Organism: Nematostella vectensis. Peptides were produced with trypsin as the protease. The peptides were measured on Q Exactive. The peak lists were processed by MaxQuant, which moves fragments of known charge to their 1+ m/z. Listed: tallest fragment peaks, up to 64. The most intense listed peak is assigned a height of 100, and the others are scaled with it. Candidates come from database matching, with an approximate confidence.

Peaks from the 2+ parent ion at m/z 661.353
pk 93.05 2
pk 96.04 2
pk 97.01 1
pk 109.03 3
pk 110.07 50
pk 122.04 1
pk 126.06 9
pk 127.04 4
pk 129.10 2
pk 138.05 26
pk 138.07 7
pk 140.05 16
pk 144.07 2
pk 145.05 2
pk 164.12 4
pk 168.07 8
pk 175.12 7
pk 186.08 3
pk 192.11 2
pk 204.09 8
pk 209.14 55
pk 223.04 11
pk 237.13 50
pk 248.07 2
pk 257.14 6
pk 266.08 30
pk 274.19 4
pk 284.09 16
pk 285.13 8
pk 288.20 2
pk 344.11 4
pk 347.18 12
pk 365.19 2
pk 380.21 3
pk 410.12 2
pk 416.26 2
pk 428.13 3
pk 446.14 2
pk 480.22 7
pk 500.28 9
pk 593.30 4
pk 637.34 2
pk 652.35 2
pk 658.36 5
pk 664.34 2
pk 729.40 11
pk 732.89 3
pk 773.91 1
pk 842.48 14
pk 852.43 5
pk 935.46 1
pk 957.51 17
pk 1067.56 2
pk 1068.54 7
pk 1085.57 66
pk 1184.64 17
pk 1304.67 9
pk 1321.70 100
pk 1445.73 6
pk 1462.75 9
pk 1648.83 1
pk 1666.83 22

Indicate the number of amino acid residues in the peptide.
Residues: 11.

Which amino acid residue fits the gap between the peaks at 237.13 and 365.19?
The two peaks differ by 128.06; this matches glutamine (Q), residue mass 128.06.

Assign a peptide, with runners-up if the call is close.
HVQDLANQQIR (99%)

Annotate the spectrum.
175.12 y1 +R, 288.20 y2 +I, 416.26 y3 +Q, 658.36 y5 +NQ, 729.40 y6 +A, 842.48 y7 +L, 957.51 y8 +D, 1085.57 y9 +Q, 1184.64 y10 +V, 237.13 b2 +HV, 365.19 b3 +Q, 480.22 b4 +D, 593.30 b5 +L, 664.34 b6 +A, 1067.56 y9-H2O, 1068.54 y9-NH3, 347.18 b3-H2O, 209.14 a2, 652.35 prec-H2O++, 1321.70 prec, 110.07 H immonium

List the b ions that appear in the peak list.
b2, b3, b4, b5 and b6.

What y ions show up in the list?
y1, y2, y3, y5, y6, y7, y8, y9 and y10.